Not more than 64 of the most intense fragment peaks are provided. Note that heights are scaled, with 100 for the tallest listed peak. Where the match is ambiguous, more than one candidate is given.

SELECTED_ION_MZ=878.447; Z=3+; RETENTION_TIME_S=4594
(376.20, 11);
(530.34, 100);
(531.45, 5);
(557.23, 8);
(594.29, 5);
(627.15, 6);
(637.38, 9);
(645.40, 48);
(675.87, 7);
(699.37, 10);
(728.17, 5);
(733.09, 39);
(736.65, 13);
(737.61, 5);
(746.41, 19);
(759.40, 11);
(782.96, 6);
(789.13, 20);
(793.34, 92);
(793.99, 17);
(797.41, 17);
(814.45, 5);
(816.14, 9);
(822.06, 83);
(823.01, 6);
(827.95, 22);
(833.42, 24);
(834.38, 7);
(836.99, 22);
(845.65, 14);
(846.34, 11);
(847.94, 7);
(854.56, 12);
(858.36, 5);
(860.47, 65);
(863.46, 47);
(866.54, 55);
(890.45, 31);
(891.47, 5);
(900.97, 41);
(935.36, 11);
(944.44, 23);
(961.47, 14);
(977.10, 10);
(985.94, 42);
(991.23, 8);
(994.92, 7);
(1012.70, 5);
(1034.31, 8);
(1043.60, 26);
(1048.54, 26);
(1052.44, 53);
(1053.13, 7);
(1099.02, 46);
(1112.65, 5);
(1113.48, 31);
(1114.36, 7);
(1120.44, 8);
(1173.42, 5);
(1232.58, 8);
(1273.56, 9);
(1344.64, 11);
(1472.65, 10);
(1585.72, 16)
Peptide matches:
* (+229.16)-ALQENDNVC(+57.02)AQLSAGSTDPGK(+229.16) - 0.99
Share of listed intensity explained: 60% | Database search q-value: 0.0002 | Residues the ladder does not order: A1-V8, P19-G20
Peak labels:
* 376.20 = y(1)
* 530.34 = y(3)
* 531.45 = y(3)+i
* 557.23 = b(8)²⁺
* 645.40 = y(4)
* 736.65 = b(11)²⁺
* 746.41 = y(5)
* 793.34 = b(12)²⁺
* 827.95 = b(13)-H2O²⁺
* 833.42 = y(6)
* 834.38 = y(6)+i
* 836.99 = b(13)²⁺
* 858.36 = y(15)-H2O²⁺
* 863.46 = b(14)-H2O²⁺
* 890.45 = y(7)
* 891.47 = y(7)+i
* 900.97 = b(15)²⁺
* 935.36 = b(16)-H2O²⁺
* 944.44 = b(16)²⁺ or y(8)-NH3
* 961.47 = y(8)
* 985.94 = b(17)-H2O²⁺
* 994.92 = b(17)²⁺
* 1043.60 = b(18)-H2O²⁺
* 1048.54 = y(9)
* 1052.44 = b(18)²⁺
* 1113.48 = b(8)
* 1114.36 = b(8)+i
* 1120.44 = b(20)-H2O²⁺
* 1273.56 = b(9)
* 1344.64 = b(10)
* 1472.65 = b(11)
* 1585.72 = b(12)

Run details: Taxon: Homo sapiens. Sample details: run type: fraction series; strain: Jurkat; material: cells; health: T-cell acute lymphoblastic leukemia cell line; time: 4 hours; tmt channels: vehicle (DMSO) x3, ALV1 1 µM, ALV2 1 µM; fraction: 5. The proteins had been digested by trypsin. Fragmentation: CID; instrument: Orbitrap Fusion Lumos. Fragment tolerance: 0.5 m/z.